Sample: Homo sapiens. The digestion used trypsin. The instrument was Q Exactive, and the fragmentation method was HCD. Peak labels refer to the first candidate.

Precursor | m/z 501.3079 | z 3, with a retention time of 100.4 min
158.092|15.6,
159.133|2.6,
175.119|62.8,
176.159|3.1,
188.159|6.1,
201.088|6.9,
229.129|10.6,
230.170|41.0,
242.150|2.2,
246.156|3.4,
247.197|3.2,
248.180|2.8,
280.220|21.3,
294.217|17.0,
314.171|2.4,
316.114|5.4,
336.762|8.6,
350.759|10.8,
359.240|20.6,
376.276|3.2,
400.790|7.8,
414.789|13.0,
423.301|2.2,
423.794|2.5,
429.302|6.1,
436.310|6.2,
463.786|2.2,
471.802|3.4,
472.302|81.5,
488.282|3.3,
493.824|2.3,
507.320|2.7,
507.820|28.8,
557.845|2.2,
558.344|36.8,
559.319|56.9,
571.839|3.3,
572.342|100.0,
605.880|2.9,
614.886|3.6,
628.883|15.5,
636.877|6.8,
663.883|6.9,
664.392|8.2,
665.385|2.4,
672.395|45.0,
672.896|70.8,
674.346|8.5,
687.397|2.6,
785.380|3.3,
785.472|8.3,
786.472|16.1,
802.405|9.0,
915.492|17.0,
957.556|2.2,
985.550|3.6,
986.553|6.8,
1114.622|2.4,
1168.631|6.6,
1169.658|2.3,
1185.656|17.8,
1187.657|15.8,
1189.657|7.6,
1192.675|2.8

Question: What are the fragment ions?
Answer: 175.119 [y1 +R], 246.156 [y2 +A], 359.240 [y3 +I], 488.282 [y4 +E], 559.319 [y5 +A], 674.346 [y6 +D], 802.405 [y7 +Q], 915.492 [y8 +L], 294.217 [b1²⁺ +(+229.16)-K(+229.16)], 350.759 [b2²⁺ +L], 414.789 [b3²⁺ +Q], 472.302 [b4²⁺ +D], 507.820 [b5²⁺ +A], 572.342 [b6²⁺ +E], 628.883 [b7²⁺ +I], 158.092 [y1-NH3], 229.129 [y2-NH3], 785.380 [y7-NH3], 463.786 [b4-NH3²⁺], 201.088 [int(AE)], 242.150 [int(LQ)], 314.171 [int(AEI)], 316.114 [int(DAE)], 230.170 [whole tag]

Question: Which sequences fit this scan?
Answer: (+229.16)-K(+229.16)LQDAEIAR (confidence 0.99)

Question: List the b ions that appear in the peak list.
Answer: b1, b2, b3, b4, b5, b6 and b7.